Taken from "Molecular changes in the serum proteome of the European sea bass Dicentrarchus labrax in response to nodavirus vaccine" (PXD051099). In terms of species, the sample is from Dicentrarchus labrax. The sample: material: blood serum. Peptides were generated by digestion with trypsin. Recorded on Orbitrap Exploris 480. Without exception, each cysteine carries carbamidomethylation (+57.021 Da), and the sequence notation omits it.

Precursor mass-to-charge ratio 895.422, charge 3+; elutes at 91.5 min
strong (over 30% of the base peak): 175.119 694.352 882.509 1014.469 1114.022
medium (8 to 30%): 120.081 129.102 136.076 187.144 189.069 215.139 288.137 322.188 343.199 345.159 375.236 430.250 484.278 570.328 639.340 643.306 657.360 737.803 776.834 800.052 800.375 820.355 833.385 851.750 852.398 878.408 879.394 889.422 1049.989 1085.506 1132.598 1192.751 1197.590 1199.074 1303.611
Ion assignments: y1+ +R = 175.119, y3+ +TV = 375.236, y8+ = 882.509, y10+ +SY = 1132.598, y19++ = 1014.469, y20++ +A = 1049.989, y21++ +A = 1085.506, y22++ +G = 1114.022, y24++ +GL = 1199.074, y26+++ +GV = 851.750, b2+ +MG = 189.069, b3+ +V = 288.137, b4+ +G = 345.159, b8-H2O+ = 639.340, parent-H2O+++ = 889.422, immonium F = 120.081, immonium Y = 136.076
Possible sequences: {"MGVGLGAAPGPGMAFAESYPAPIETVR with a calcium ion in place of two protons (+37.947 Da); the site is not settled": "40%"}